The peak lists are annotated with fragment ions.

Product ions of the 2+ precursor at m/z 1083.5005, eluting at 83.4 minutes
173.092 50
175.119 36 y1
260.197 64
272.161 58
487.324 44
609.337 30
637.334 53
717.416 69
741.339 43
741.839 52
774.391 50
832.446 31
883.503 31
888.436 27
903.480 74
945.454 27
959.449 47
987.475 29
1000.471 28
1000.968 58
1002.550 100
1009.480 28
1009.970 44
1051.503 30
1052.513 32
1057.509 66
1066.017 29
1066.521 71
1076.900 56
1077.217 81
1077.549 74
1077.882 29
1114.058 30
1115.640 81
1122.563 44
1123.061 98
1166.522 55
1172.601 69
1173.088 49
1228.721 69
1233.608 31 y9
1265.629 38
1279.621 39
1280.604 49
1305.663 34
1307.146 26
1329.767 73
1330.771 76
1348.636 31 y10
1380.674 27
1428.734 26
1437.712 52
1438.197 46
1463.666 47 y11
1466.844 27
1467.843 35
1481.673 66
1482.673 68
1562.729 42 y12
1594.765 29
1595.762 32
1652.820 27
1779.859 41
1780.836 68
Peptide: SAMQSVVDDWIESYKHDR, 90%
Elemental formula: C93H140N26O32S; Theoretical neutral mass: 2164.9848 Da; Error: +0.8 ppm; Bonds covered: 5 of 17; Observed mass: 2164.986 Da; Residues the ladder does not order: S1-V6, W10-D17

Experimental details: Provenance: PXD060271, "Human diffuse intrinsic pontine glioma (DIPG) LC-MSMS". The material is from Homo sapiens. The protein sample was treated with trypsin for digestion. Instrument: Q Exactive HF (fragmentation by HCD).